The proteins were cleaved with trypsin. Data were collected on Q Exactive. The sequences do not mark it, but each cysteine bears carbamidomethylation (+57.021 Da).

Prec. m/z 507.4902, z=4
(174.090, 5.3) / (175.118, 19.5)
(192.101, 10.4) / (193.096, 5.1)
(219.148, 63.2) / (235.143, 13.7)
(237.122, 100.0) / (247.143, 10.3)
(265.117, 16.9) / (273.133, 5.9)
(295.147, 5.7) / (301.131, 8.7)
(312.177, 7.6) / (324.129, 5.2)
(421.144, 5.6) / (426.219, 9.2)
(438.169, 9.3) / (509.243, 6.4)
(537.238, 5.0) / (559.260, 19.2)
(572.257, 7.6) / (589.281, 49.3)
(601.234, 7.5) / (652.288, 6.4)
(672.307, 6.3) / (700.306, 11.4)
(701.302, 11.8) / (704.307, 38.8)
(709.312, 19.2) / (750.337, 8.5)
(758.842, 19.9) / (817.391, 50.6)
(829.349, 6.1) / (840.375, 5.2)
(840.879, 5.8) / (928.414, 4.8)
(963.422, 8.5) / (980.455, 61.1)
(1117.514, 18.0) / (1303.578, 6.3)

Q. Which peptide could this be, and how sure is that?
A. {"FVTYVNGEHYIDYNHR": "almost certain, 99%"}

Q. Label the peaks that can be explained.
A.
| m/z | ion |
|---|---|
| 175.12 | y1+ |
| 219.15 | a2+ |
| 237.12 | int(TY-CO) |
| 247.14 | b2+ |
| 265.12 | int(TY) |
| 273.13 | y6+++ |
| 295.15 | y4++ |
| 312.18 | y2+ |
| 324.13 | int(GEH) |
| 426.22 | y3+ |
| 438.17 | int(NGEH) |
| 559.26 | y8++ |
| 572.26 | y4-NH3+ |
| 589.28 | y4+ |
| 652.29 | y10++ |
| 700.31 | y11-H2O++ |
| 704.31 | y5+ |
| 709.31 | y11++ |
| 750.34 | y12-NH3++ |
| 758.84 | y12++ |
| 817.39 | y6+ |
| 840.38 | y13++ |
| 840.88 | y13++ iso1 |
| 963.42 | y7-NH3+ |
| 980.46 | y7+ |
| 1117.51 | y8+ |
| 1303.58 | y10+ |

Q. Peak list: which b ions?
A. b2.

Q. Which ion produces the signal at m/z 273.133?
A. The peak at m/z 273.133 belongs to y6+++, i.e. the last 6 residues (IDYNHR), charge 3+.

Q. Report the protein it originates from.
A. Galectin domain-containing protein (MEDL_66897, A0A8S3VNS3), residues 550 to 565; the same sequence is also encoded elsewhere (other genes: 1).